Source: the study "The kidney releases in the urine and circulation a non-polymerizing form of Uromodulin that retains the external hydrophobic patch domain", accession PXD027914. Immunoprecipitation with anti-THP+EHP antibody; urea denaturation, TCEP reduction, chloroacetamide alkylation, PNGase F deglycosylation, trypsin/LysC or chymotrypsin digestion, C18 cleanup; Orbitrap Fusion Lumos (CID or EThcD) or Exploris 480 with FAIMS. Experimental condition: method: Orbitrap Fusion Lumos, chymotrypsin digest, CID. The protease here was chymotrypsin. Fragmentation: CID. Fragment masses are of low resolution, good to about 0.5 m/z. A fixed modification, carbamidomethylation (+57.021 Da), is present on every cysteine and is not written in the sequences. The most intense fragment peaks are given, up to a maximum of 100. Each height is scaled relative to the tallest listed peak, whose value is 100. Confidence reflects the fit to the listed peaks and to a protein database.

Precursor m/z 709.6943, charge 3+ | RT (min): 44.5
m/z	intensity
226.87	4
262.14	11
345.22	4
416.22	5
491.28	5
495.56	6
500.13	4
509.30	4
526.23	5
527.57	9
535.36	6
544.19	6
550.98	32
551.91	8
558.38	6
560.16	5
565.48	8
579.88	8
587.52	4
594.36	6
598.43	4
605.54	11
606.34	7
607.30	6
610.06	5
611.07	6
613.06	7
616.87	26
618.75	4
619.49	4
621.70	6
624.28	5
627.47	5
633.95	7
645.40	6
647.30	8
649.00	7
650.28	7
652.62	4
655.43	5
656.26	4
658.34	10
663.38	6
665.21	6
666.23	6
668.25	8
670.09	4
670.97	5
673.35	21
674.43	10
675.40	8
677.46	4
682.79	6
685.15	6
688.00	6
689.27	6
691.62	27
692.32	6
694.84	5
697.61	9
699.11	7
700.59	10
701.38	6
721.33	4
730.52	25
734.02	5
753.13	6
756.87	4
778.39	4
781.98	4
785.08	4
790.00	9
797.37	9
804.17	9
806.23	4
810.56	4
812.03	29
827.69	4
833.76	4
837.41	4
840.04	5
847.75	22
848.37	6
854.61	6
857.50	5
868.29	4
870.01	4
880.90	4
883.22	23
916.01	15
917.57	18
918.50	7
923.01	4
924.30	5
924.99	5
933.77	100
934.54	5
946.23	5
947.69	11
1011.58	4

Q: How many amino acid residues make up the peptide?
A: 20 residues.

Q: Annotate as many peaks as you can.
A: 262.14 = b2, 535.36 = y5, 668.25 = b6, 730.52 = y14²⁺, 797.37 = b15²⁺, 812.03 = y15²⁺, 847.75 = y16²⁺ or b16²⁺, 883.22 = y17²⁺, 917.57 = y9, 918.50 = y9 M+1, 933.77 = y18²⁺, 947.69 = b18²⁺

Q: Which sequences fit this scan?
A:
1. TCTAAYPESKTPLTATLSKS (prob. 0.99)

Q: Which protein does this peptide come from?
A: Immunoglobulin heavy constant alpha 1 (IGHA1, P01876), residues 203 to 222.

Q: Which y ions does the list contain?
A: y5, y9, y14, y15, y17 and y18.